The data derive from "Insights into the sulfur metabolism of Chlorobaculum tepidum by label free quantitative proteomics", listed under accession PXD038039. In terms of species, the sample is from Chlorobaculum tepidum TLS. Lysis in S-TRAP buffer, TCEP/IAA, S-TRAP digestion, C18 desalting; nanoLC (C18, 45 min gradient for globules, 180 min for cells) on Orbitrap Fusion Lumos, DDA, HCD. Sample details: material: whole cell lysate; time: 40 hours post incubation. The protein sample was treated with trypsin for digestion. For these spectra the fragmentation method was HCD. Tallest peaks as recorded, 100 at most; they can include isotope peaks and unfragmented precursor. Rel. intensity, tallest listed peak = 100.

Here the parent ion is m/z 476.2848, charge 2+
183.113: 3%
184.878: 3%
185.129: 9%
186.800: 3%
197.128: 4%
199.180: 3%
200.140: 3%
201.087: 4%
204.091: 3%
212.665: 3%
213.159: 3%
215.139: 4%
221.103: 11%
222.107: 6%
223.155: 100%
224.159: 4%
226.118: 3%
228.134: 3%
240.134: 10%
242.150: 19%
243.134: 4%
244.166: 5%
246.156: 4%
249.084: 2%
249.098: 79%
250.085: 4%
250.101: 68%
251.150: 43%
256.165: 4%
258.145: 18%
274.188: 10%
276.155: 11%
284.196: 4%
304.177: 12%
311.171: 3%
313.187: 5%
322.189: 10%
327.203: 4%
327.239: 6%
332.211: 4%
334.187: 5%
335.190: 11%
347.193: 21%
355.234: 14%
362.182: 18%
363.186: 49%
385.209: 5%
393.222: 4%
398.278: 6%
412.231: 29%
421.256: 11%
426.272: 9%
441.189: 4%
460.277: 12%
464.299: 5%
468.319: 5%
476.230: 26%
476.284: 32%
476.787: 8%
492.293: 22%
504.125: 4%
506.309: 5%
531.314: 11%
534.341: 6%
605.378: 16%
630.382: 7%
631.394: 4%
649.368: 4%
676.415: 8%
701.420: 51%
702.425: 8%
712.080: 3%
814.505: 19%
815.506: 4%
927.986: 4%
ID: HIAVALAEK 0.99
Modifications: none
Elemental formula: C43H74N12O12
Calculated mass: 950.5549 Da
Mass error: +0.1 ppm
Intensity explained: 52%
Bonds covered: 7 of 8
From protein: Oxidoreductase, FAD-binding (CT1139, Q8KDB5)
Order taken from the database: E8-K9
Peak identities: a2 at 223.155, y7 at 701.420, b2 at 251.150, precursor 2+ at 476.284, b5 at 492.293, y3 at 347.193, internal-AVA at 242.150, y8 at 814.505, y2-H2O at 258.145, b6 at 605.378, internal-IAVA at 355.234, b3-H2O at 304.177, y4 at 460.277, b4 at 421.256, y5 at 531.314, y2 at 276.155, b3 at 322.189, internal-IA at 185.129, y7 M+1 at 702.425, b7 at 676.415, precursor 2+ M+1 at 476.787, y6 at 630.382, internal-ALAE at 385.209, a5 at 464.299, internal-ALA at 256.165, a2 M+1 at 224.159, y8 M+1 at 815.506, internal-AE at 201.087, internal-IAV at 284.196